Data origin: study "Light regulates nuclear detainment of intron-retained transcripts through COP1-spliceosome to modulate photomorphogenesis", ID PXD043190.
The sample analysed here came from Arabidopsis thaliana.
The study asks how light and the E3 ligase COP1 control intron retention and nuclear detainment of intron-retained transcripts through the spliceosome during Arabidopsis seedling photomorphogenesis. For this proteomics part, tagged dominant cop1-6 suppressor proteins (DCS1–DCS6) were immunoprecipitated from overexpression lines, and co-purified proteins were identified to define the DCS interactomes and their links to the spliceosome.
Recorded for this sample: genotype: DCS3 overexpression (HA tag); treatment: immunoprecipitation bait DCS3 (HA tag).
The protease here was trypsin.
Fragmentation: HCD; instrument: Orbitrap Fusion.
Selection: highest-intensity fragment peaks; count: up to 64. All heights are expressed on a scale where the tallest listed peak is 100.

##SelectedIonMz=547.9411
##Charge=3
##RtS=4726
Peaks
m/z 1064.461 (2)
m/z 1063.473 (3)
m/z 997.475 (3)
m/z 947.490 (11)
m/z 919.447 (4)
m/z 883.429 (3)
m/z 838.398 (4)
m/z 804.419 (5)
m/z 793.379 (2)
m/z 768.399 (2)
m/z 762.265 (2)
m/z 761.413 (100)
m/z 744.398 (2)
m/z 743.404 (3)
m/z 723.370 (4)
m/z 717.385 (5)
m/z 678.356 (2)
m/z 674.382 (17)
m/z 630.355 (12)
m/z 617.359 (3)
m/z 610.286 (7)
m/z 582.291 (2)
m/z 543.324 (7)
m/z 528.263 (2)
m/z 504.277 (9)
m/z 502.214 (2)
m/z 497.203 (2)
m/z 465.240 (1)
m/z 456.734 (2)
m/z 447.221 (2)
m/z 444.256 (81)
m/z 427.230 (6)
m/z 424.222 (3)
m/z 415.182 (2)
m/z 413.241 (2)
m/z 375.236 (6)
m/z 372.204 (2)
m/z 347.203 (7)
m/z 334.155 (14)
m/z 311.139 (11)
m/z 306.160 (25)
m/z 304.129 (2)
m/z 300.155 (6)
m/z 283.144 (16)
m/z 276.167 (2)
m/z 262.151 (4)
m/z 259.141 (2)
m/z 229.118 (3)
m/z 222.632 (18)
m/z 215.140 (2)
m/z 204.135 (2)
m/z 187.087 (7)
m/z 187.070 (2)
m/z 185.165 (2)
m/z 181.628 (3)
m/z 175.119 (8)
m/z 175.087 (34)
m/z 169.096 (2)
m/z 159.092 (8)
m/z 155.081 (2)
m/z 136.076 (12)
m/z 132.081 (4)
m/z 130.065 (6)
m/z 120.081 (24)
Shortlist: {"YFIGEIDSSSVPATR": "near certain, 99%"}
Modified residues: none | Molecular formula: C73H112N18O25 | Theoretical neutral mass: 1640.8046 Da | Bond coverage: 12 of 14 | Neutral mass: 1640.801 Da | Residues whose order the peaks leave open: Y1-F2, G4-E5
Identified fragments: 175.119 (y(1)) | 276.167 (y(2)) | 347.203 (y(3)) | 444.256 (y(4)) | 222.632 (y(4)^2) | 543.324 (y(5)) | 630.355 (y(6)) | 717.385 (y(7)) | 804.419 (y(8)) | 919.447 (y(9)) | 311.139 (b(2)) | 424.222 (b(3)) | 610.286 (b(5)) | 723.370 (b(6)) | 838.398 (b(7)) | 259.141 (y(2)-NH3) | 427.230 (y(4)-NH3) | 283.144 (a(2)) | 582.291 (a(5)) | 169.096 (int PA) | 187.070 (int GE) | 229.118 (int ID) | 300.155 (int IGE) | 413.241 (int IGEI) | 415.182 (int GEID) | 447.221 (int FIGE) | 120.081 (F immonium) | 136.076 (Y immonium)